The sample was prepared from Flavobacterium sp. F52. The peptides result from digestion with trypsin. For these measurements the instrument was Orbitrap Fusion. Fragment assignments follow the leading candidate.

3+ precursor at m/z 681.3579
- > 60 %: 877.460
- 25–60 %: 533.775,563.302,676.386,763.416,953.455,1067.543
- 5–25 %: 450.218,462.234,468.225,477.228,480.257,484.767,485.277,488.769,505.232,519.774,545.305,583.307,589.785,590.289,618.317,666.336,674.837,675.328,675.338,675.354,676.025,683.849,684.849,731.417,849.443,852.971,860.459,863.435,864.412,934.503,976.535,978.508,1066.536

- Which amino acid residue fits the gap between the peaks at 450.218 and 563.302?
  The gap equals 113.084 and corresponds to leucine or isoleucine (L/I), which has a residue mass of 113.084.

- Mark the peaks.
  450.218 -> y4, 563.302 -> y5, 676.386 -> y6, 763.416 -> y7, 877.460 -> y8, 976.535 -> y9, 488.769 -> y9++, 545.305 -> y10++, 852.971 -> y16++, 934.503 -> y17++, 953.455 -> b9, 477.228 -> b9++, 1066.536 -> b10, 533.775 -> b10++, 583.307 -> b11++, 683.849 -> b13++, 480.257 -> y9-NH3++, 864.412 -> b8-H2O, 468.225 -> b9-H2O++, 674.837 -> b13-H2O++, 675.328 -> b13-NH3++, 675.354 -> precursor-H2O+++, 675.338 -> b13-H2O++ M+1

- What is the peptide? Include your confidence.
  SSYSDKLTAIVNSLLTDSK - 99%

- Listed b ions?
  b9, b10, b11 and b13.

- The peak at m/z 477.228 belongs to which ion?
  The identity of the m/z 477.228 peak is b9++: the first 9 residues (SSYSDKLTA), charge 2+.